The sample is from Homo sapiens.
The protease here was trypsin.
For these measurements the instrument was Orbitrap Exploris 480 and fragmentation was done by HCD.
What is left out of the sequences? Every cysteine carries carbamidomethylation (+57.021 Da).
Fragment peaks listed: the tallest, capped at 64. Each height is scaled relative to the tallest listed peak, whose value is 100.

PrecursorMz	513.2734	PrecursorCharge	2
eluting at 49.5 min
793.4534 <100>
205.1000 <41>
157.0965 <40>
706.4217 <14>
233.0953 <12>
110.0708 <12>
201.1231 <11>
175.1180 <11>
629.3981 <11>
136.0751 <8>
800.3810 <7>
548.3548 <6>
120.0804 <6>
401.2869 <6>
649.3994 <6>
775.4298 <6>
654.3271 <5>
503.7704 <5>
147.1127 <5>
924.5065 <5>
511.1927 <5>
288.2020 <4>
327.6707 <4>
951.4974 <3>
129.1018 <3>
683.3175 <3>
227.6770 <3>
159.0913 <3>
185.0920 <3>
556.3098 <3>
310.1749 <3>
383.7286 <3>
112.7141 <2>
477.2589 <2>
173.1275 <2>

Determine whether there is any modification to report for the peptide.
No, nothing to report.

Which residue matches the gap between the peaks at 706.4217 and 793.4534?
The spacing of 87.0317 matches serine (S), whose residue mass is 87.0320.

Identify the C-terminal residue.
The residue is arginine (R).

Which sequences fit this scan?
TMSGTFLLR
P(correct): 99%

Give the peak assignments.
793.4534 is y7 | 205.1000 is a2 | 706.4217 is y6 | 233.0953 is b2 | 175.1180 is y1 | 548.3548 is y4 | 120.0804 is imm F | 401.2869 is y3 | 649.3994 is y5 | 924.5065 is y8 | 288.2020 is y2

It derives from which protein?
Signal transducer and activator of transcription 2 (STAT2, P52630), residues 593 to 601.